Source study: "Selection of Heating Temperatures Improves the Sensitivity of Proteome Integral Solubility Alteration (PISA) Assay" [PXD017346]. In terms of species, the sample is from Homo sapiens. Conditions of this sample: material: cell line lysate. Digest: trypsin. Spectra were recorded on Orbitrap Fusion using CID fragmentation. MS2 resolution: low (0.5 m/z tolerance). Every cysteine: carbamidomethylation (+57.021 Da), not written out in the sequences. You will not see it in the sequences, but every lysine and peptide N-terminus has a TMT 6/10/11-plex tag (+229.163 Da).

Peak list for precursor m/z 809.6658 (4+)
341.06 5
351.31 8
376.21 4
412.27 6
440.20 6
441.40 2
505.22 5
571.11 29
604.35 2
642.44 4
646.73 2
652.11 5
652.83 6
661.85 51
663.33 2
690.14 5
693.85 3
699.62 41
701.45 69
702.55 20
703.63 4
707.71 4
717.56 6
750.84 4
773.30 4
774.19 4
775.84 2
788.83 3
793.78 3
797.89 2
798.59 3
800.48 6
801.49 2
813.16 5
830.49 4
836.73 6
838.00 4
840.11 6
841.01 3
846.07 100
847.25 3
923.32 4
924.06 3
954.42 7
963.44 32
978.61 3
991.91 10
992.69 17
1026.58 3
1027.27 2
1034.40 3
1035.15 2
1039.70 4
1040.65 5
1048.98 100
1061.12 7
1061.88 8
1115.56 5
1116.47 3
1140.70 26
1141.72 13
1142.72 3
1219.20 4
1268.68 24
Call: ETEQINGNPVPDENGHIPGWVPVEK, carrying a sodium ion in place of a proton (+21.982 Da) at an undetermined site, 0.90
Protein match: RNA ligase 1 (RLIG1, Q8N999)
Residues: 123-147
Species: Homo sapiens
Fragment assignments: y4++ = 351.31, y1 = 376.21, y2 = 505.22, y8++ = 571.11, y3 = 604.35, y4 = 701.45, y4 isotope = 702.55, b4 = 717.56, y5 = 800.48, y5 isotope = 801.49, b5 = 830.49, y13++ = 846.07, y15++ = 963.44, b16++ = 991.91, y7-NH3 = 1026.58, b17++ = 1048.98, y17++ = 1061.12, b8 = 1115.56, b8 isotope = 1116.47, y8 = 1140.70, y8 isotope = 1141.72